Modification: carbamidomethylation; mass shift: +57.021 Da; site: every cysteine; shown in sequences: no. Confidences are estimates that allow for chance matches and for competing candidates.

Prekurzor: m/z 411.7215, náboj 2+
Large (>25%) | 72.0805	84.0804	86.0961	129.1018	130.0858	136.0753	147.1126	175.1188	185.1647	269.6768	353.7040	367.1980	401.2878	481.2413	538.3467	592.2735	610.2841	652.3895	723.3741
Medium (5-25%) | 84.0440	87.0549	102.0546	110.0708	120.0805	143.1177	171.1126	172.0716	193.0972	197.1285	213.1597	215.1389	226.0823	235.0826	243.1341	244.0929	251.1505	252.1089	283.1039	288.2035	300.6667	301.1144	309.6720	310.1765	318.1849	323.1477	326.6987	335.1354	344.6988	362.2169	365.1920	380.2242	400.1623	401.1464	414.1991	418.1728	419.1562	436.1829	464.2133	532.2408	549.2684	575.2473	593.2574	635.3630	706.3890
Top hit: VLENGYK
Conf.: 0.99
Mods: none
Formula: C37H59N9O12
Error: +0.2 ppm
Backbone bonds with an ion: 6 of 6
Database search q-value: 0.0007
Source protein: 3-deoxy-manno-octulosonate cytidylyltransferase (KIW84_056404, A0A9D5AMJ8)
Organism: Pisum sativum
Neutral mass: 821.428 Da
Annotated peaks:
- imm(V), 72.0805
- imm(E-H2O), 84.0440
- imm(K-NH3), 84.0804
- imm(L/I), 86.0961
- imm(N), 87.0549
- imm(E), 102.0546
- y1-H2O, 129.1018
- y1-NH3, 130.0858
- imm(Y), 136.0753
- y1, 147.1126
- int(NG), 172.0716
- a2, 185.1647
- b2, 213.1597
- int(LE-CO), 215.1389
- int(EN-H2O), 226.0823
- int(LE), 243.1341
- int(EN), 244.0929
- int(ENG-H2O), 283.1039
- int(ENG), 301.1144
- y2, 310.1765
- int(NGY), 335.1354
- y3, 367.1980
- int(LENG), 414.1991
- y4-NH3, 464.2133
- y4, 481.2413
- y5-H2O, 592.2735
- y5-NH3, 593.2574
- y5, 610.2841
- y6, 723.3741

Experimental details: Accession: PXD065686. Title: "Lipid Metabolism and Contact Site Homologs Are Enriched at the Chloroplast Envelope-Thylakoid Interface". Sample from Lathyrus oleraceus. Sample details: material: chloroplast membrane fraction; extract: sucrose gradient membrane fraction, in-gel tryptic digest. The protease used was trypsin. The instrument used was Orbitrap Eclipse.